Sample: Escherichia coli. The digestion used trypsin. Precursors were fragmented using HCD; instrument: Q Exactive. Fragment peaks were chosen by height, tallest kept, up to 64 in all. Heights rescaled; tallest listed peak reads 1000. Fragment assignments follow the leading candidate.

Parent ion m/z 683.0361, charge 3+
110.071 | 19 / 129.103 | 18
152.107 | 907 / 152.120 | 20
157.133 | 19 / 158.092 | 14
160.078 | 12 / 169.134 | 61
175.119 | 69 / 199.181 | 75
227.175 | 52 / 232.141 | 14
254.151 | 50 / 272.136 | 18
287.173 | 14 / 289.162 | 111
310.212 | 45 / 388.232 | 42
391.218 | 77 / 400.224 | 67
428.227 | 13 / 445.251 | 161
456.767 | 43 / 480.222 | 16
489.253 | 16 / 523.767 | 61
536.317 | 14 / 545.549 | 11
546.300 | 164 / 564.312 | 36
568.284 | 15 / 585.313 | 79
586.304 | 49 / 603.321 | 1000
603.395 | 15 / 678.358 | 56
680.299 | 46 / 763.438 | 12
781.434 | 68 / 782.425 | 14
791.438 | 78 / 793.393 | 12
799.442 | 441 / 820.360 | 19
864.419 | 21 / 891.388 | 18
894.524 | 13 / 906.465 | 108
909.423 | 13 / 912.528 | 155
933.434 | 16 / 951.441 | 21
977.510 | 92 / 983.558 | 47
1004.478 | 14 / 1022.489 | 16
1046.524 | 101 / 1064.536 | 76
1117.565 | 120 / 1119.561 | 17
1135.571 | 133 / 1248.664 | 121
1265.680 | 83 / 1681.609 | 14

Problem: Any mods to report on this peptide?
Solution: Yes, it bears crotonylation on K13.

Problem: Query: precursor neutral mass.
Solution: A neutral mass of 2046.086 Da follows from (m/z − 1.00728) × 3.

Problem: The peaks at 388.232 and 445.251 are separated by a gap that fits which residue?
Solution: Subtraction gives 57.019, which matches the residue mass of glycine (G) (57.021).

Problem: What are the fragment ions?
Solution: 175.119 y1; 232.141 y2; 289.162 y3; 388.232 y4; 445.251 y5; 546.300 y6; 603.321 y7; 799.442 y8; 400.224 y8++; 912.528 y9; 456.767 y9++; 983.558 y10; 227.175 b2; 564.312 b5; 678.358 b6; 791.438 b7; 906.465 b8; 977.510 b9; 489.253 b9++; 1064.536 b10; 1135.571 b11; 568.284 b11++; 1248.664 b12; 158.092 y1-NH3; 272.136 y3-NH3; 428.227 y5-NH3; 585.313 y7-H2O; 781.434 y8-H2O; 782.425 y8-NH3; 391.218 y8-H2O++; 894.524 y9-H2O; 1046.524 b10-H2O; 523.767 b10-H2O++; 1117.565 b11-H2O; 199.181 a2; 536.317 a5; 254.151 int(K(+68.03)G); 310.212 int(IK(+68.03)); 480.222 int(HNLD); 110.071 immonium H

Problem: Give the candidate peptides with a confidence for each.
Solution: {"LLAEHNLDASAIK(+68.03)GTGVGGR": "99%"}